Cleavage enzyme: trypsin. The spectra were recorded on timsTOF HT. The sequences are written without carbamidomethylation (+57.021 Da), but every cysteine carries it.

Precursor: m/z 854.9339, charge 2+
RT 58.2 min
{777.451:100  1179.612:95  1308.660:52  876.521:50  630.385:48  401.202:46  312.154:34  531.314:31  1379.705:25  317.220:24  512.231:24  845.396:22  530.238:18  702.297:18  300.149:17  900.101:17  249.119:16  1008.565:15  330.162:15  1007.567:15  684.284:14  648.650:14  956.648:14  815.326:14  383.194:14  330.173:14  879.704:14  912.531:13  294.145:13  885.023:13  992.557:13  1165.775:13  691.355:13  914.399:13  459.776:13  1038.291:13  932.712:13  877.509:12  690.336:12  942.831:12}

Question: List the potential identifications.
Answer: ETVAEGDMVFVDVLGK
Match confidence: high
Lower-ranked matches: none close

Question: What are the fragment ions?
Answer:
312.154: b3-H2O
317.220: y3
330.162: b3
383.194: b4-H2O
401.202: b4
512.231: b5-H2O
530.238: b5
531.314: y5
630.385: y6
684.284: b7-H2O
690.336: y13^2+
702.297: b7
777.451: y7
815.326: b8-H2O
876.521: y8
914.399: b9-H2O
1007.567: y9
1008.565: y9 13C
1179.612: y11
1308.660: y12
1379.705: y13

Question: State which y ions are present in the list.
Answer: y3, y5, y6, y7, y8, y9, y11, y12 and y13.

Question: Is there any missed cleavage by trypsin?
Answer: Zero.

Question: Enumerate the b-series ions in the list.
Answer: b3, b4, b5 and b7.

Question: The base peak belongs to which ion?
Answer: At m/z 777.451 the ion is y7, which denotes the last 7 residues (FVDVLGK), charge 1+.